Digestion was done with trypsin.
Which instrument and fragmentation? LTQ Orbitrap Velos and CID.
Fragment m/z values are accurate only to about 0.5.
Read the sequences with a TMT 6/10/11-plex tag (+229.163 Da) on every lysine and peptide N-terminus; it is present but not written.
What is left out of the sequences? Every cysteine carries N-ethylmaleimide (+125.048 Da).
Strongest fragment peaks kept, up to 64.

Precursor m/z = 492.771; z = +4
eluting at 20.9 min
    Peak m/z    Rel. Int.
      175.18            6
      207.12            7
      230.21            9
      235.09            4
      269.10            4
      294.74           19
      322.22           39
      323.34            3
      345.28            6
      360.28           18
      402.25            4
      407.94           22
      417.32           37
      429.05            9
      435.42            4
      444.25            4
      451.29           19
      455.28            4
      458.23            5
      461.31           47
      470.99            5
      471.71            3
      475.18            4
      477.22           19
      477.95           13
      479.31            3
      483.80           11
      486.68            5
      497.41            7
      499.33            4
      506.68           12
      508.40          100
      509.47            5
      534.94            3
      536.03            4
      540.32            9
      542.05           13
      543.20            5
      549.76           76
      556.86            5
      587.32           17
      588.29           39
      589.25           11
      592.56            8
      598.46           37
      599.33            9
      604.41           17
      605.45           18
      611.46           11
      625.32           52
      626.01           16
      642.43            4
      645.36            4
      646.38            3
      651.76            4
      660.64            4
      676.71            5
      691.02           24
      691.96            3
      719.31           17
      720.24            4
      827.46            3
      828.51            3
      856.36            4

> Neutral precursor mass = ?
That works out to 1967.055 Da: (m/z − 1.00728) × 4.

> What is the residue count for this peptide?
It has 12 residues.

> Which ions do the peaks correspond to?
175.18,y1+
322.22,y2+
451.29,y3+
588.29,y4+
294.74,y4++
719.31,y5+
360.28,y5++
856.36,y6+
429.05,y6++
477.22,y7++
542.05,y11+++
345.28,b1+
458.23,b2+
587.32,b3+
508.40,b5++
556.86,b6++
625.32,b7++
417.32,b7+++
691.02,b8++
506.68,b9+++
549.76,b10+++
461.31,y9+++ or b8+++
589.25,y4+ M+1
720.24,y5+ M+1

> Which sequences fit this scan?
- DLEAKPHMHEFR	0.99

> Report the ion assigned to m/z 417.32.
The ion b7+++ accounts for m/z 417.32: the first 7 residues (DLEAKPH), charge 3+.